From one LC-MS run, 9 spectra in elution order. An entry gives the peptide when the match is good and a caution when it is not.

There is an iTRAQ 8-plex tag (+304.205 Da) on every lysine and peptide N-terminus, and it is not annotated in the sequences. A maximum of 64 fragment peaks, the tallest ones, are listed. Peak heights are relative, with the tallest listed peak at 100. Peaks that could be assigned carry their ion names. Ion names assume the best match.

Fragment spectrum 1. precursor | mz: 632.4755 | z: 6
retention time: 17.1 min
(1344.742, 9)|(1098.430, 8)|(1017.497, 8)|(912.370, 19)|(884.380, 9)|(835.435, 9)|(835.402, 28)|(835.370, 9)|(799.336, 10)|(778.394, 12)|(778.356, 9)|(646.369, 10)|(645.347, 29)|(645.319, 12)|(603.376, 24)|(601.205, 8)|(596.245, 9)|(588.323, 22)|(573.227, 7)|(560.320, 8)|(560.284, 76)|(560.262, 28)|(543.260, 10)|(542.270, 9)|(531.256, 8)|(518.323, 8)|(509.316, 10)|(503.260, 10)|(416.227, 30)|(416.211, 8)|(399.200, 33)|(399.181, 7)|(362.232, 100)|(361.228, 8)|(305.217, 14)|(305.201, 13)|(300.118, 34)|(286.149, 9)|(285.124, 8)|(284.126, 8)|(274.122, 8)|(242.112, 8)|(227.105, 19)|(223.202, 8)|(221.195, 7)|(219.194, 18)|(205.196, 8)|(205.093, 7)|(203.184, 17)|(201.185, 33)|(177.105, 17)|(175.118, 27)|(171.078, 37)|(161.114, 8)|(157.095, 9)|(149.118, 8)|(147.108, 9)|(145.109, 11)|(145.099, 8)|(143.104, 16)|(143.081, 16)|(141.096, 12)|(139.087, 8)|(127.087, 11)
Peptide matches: unassigned

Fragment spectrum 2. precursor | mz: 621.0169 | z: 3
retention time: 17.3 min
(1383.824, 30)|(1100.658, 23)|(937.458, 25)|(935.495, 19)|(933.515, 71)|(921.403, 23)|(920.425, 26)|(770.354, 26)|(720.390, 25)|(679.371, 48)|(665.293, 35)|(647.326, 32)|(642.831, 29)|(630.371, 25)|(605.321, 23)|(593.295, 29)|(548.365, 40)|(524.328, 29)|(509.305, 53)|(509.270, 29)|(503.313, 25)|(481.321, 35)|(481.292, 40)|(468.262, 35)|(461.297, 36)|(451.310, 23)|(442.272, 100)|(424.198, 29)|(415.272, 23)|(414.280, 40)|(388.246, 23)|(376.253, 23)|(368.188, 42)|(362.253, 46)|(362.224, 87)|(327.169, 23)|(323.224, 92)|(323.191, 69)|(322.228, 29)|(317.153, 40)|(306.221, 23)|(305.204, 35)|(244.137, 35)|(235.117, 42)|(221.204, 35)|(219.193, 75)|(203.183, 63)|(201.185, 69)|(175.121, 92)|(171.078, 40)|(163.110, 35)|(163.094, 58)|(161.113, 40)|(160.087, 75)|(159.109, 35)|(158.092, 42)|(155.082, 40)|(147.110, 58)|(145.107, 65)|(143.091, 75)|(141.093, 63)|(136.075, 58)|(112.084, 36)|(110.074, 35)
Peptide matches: no peptide assigned

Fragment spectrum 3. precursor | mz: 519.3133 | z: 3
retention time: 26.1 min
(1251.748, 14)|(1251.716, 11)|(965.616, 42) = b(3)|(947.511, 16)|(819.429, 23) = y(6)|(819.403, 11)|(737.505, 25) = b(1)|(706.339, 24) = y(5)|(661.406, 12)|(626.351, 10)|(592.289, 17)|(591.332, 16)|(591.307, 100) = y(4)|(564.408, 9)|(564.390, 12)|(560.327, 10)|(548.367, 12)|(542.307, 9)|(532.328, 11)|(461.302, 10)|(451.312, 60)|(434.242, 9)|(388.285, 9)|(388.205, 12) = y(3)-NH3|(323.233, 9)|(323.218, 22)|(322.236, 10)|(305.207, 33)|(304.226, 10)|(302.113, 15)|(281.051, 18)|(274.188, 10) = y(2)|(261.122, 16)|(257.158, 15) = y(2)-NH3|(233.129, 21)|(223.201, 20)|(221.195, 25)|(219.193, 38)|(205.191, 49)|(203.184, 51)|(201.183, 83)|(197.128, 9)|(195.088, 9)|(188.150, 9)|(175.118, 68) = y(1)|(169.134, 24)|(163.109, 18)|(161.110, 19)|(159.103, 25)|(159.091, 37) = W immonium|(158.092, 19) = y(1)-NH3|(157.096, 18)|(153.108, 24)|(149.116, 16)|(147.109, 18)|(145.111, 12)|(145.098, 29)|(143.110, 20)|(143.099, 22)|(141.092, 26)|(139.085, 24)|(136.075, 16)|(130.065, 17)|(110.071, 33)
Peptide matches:
* KIDWMVR [99%]

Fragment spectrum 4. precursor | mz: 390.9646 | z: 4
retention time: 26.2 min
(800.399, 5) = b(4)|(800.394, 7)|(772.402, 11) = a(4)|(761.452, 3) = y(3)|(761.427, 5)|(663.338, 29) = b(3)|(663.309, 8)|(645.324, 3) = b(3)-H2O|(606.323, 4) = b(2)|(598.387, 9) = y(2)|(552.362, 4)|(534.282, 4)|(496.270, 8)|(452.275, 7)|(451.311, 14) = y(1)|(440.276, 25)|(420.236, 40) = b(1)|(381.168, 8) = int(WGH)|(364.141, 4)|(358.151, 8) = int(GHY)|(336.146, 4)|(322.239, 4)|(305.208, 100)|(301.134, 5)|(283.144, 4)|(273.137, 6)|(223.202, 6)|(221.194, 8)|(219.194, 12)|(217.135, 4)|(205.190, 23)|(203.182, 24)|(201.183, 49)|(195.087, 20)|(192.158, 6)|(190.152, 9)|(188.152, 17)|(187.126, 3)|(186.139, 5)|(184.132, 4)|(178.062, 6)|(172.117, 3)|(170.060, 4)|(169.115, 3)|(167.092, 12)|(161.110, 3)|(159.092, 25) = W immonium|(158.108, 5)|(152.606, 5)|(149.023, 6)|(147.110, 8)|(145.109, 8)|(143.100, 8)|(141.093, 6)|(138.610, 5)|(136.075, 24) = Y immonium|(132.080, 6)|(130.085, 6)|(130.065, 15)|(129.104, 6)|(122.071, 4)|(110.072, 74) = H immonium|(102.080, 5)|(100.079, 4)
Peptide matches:
* DWGHYFK [99%]

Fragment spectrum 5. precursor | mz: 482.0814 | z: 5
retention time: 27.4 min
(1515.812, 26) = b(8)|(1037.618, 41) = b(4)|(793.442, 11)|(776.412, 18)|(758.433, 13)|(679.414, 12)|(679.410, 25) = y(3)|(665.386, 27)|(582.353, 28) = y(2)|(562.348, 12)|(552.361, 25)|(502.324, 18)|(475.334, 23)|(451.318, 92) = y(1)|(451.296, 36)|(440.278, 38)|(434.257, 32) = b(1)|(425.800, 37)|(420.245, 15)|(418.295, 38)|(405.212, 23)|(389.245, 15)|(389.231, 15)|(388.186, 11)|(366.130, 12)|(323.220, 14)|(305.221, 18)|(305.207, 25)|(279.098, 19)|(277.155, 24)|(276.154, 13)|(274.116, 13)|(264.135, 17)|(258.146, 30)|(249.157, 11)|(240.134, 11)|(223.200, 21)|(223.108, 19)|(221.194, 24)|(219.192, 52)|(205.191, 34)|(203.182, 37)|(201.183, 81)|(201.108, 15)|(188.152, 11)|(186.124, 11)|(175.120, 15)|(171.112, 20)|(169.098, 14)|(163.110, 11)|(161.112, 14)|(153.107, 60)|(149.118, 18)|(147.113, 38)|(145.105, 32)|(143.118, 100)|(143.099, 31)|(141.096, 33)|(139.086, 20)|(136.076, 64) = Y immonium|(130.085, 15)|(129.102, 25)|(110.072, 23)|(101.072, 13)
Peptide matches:
* EKGNLSYDLVPMK [99%]

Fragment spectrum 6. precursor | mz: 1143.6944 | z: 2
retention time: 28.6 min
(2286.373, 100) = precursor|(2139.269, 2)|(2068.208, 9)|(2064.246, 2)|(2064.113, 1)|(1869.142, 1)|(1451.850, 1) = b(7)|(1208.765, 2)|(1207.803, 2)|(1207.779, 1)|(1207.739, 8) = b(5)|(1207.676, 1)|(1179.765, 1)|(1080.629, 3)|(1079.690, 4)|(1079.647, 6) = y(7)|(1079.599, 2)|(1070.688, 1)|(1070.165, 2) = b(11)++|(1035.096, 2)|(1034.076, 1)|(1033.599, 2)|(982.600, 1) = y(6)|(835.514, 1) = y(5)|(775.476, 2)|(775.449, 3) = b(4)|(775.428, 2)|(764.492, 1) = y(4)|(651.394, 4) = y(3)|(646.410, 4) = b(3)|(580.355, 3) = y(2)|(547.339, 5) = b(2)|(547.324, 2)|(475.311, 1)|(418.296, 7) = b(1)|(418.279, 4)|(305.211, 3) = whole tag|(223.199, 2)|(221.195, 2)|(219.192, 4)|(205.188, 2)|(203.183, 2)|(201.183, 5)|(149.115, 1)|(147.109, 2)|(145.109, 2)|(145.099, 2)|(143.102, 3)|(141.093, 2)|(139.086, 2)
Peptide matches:
* IEVEKPFAIAKE [99%]

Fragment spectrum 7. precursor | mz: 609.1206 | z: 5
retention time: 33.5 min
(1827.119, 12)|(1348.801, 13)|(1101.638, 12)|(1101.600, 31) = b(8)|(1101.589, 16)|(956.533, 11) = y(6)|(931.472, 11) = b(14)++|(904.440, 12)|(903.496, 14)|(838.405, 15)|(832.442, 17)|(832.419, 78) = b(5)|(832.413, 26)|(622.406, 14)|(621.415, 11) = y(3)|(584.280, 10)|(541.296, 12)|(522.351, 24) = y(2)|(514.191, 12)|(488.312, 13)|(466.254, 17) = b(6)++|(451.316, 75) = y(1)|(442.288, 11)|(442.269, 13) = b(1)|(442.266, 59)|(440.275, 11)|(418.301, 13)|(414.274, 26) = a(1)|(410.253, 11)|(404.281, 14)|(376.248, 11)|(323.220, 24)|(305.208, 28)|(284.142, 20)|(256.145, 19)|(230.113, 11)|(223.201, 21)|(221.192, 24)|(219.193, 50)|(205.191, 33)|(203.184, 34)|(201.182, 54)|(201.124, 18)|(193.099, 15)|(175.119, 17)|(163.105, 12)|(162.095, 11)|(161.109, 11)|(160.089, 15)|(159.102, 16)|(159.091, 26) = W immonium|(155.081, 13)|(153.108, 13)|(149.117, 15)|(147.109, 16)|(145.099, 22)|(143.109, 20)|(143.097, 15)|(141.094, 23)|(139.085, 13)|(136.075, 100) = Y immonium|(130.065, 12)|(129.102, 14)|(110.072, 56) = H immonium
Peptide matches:
* HFAGDVLGYVTPWNSHGYDVAK [90%]

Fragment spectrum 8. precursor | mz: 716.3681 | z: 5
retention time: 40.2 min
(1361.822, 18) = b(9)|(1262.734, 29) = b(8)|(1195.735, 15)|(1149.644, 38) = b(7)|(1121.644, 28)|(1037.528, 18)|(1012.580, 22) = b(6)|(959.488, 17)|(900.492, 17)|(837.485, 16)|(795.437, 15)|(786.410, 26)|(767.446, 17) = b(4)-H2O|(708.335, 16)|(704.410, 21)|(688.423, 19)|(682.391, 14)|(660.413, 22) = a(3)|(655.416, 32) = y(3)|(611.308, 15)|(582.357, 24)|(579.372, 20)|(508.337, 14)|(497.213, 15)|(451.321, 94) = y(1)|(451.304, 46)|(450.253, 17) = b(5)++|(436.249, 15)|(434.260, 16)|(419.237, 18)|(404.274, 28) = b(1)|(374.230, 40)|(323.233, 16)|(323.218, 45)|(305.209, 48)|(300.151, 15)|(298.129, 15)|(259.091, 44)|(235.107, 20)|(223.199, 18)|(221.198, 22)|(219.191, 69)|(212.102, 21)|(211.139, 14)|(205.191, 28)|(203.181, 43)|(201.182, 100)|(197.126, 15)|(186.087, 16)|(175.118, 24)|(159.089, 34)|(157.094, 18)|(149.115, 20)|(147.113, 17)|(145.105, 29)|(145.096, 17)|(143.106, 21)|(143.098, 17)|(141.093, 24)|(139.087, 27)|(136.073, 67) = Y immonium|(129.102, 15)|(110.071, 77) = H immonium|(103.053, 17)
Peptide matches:
* VFHPNIHIVSNYMDFDEDGFLQGFK [35%]

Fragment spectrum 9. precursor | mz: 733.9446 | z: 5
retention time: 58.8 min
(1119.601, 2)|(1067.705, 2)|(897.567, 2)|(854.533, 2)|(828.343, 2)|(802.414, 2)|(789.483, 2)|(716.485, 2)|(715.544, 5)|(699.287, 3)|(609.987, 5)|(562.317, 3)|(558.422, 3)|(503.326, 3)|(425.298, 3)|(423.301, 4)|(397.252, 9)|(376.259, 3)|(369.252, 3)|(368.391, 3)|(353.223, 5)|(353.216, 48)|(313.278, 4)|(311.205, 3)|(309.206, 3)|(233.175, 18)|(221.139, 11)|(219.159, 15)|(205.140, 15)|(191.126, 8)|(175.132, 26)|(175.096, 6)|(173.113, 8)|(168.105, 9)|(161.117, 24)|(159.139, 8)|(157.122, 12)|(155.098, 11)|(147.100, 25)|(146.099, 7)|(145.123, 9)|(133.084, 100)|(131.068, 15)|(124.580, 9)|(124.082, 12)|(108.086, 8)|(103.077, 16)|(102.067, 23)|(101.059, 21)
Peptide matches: unknown

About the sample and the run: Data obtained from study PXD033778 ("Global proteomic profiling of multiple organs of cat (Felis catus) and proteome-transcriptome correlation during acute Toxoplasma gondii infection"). Taxonomy: Felis catus. Recorded for this sample: time: 7 days post-infection. Proteolytic enzyme: trypsin. Run on TripleTOF 5600.